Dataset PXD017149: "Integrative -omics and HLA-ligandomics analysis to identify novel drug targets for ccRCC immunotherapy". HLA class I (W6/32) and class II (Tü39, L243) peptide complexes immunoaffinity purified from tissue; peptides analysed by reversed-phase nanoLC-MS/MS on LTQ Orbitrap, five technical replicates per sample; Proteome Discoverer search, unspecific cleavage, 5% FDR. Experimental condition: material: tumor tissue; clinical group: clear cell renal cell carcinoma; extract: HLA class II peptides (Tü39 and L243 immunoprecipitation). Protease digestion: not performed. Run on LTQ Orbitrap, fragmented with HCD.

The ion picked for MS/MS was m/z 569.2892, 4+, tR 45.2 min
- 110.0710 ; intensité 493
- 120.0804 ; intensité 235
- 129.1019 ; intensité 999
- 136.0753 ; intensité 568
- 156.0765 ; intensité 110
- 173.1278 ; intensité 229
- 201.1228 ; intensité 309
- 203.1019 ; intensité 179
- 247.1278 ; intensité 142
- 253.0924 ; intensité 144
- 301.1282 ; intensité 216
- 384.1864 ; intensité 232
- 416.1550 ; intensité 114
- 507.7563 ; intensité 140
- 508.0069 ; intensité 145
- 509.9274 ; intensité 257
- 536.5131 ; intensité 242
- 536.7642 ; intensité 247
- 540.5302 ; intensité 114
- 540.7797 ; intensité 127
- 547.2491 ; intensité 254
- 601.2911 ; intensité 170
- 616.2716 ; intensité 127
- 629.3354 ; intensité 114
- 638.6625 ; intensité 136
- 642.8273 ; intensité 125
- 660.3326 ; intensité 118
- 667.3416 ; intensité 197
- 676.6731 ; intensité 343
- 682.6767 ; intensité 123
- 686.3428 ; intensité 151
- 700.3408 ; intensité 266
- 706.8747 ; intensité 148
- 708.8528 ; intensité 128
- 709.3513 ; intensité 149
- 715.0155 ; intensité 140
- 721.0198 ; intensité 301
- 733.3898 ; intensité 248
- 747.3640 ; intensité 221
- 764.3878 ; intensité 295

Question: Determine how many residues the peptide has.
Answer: Residues: 18.

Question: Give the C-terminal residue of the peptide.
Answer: Leucine or isoleucine, written L/I.

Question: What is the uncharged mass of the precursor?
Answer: Neutral mass = 4 × (m/z − 1.00728) = 2273.128 Da.

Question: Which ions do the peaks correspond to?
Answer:
ion	m/z
y2 +DI	247.1278
y3 +H	384.1864
y4 +Y	547.2491
y5 +L	660.3326
y6 +S	747.3640
y16 3+	682.6767
y17 4+ +I	540.5302
b5	601.2911
b11 2+	700.3408
b12 2+ +K	764.3878
b12 3+	509.9274
b16 3+	676.6731
b17 3+ +D	715.0155
a2	201.1228
int(HD)	253.0924
int(YH)	301.1282
int(YHD)	416.1550
H immonium	110.0710
Y immonium	136.0753
y17 4+ M+1	540.7797

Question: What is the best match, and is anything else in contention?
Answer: DIRSEYKRMYGKSLYHDI
P(correct): 0.99